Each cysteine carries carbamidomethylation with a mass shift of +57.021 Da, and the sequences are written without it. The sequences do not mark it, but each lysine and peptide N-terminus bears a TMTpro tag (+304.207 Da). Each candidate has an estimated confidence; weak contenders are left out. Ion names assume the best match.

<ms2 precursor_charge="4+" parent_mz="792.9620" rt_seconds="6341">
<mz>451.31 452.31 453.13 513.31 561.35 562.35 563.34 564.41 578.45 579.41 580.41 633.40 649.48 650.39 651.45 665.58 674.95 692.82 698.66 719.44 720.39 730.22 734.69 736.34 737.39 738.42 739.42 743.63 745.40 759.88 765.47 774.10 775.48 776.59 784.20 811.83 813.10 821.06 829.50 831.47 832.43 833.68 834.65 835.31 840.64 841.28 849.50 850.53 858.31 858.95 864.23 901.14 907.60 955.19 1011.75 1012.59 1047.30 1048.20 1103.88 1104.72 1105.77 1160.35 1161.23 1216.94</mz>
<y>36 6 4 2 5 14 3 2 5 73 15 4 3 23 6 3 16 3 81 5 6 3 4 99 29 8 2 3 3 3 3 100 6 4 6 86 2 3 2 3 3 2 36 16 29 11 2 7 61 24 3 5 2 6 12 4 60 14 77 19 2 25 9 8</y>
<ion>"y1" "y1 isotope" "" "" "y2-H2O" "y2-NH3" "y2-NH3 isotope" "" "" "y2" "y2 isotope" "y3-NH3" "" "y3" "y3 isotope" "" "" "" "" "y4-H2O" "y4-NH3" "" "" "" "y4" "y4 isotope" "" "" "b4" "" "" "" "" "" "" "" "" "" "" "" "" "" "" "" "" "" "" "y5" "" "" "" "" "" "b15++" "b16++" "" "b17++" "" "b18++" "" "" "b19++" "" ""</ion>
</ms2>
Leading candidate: QALQLQGDDANSLHLLALLLSAQK
Chance of being right: 90%
Mods: only the fixed ones; Theoretical neutral mass: 3167.8163 Da; Mass error: +0.8 ppm; Matched intensity: 38%; Bonds covered: 10 of 23; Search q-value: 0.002; Source protein: Tetratricopeptide repeat protein 7B (TTC7B, Q86TV6); Residues: 540-563; Protein's organism: Homo sapiens; Order not shown by the fragments: Q1-Q4, L5-L15

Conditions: This sample is of Homo sapiens origin. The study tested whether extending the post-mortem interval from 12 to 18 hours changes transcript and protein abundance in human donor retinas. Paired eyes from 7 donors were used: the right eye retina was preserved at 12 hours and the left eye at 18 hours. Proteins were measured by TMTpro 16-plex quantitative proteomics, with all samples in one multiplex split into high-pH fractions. For digestion, trypsin was used. Which instrument and fragmentation? Orbitrap Eclipse and CID. Fragment m/z values are accurate only to about 0.5.